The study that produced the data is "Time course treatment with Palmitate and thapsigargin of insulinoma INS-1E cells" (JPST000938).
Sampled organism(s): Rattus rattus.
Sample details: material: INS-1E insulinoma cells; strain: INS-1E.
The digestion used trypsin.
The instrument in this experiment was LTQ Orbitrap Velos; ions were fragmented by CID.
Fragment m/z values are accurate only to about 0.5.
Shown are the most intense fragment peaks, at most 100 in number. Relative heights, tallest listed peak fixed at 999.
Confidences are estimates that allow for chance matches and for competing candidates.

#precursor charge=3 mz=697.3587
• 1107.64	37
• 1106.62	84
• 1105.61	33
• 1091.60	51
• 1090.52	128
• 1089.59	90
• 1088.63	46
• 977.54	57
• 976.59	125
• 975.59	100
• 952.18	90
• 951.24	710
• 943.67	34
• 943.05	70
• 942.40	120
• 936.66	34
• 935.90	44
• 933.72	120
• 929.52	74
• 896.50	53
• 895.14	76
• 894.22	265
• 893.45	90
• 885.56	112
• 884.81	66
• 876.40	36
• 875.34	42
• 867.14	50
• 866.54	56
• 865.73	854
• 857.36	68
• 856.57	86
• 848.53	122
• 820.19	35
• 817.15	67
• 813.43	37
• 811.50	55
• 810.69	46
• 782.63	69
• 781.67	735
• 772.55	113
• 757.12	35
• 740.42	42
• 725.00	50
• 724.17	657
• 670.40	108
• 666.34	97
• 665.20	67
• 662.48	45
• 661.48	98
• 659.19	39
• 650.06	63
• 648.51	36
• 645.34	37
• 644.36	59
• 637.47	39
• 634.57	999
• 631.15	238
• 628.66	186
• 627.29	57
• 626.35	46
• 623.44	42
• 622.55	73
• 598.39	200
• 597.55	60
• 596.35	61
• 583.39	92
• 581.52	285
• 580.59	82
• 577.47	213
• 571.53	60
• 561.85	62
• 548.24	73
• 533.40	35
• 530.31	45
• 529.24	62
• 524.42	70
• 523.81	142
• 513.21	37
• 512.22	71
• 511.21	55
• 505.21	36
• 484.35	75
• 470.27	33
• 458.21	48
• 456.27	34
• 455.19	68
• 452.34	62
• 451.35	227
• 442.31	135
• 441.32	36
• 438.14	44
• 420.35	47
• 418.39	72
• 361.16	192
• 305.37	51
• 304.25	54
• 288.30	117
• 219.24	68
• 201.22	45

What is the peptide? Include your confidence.
(ac)-M(ox)NGPADGEVDYK(itraq8)K(itraq8)
Certainty: high
Alternatives: none in contention

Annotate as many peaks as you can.
mz,ion
451.35,y1
442.31,y2 2+
523.81,y3 2+
581.52,y4 2+
631.15,y5 2+
724.17,y7 2+
781.67,y8 2+
865.73,y10 2+
577.47,y10 3+
894.22,y11 2+
951.24,y12 2+
634.57,y12 3+
304.25,b2
361.16,b3
458.21,b4
529.24,b5
644.36,b6
929.52,b9
772.55,y8-H2O 2+
856.57,y10-H2O 2+
511.21,b5-H2O
452.34,y1 13C

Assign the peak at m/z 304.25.
The signal at m/z 304.25 corresponds to b2, namely the first 2 residues (MN), charge 1+.

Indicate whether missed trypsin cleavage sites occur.
It contains 1, located after K12.

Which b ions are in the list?
b2, b3, b4, b5, b6 and b9.

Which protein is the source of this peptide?
INO80 complex subunit E (Ino80e, Q6AYH2, Rattus norvegicus), residues 1 to 13; number of other genes with the same peptide: 1.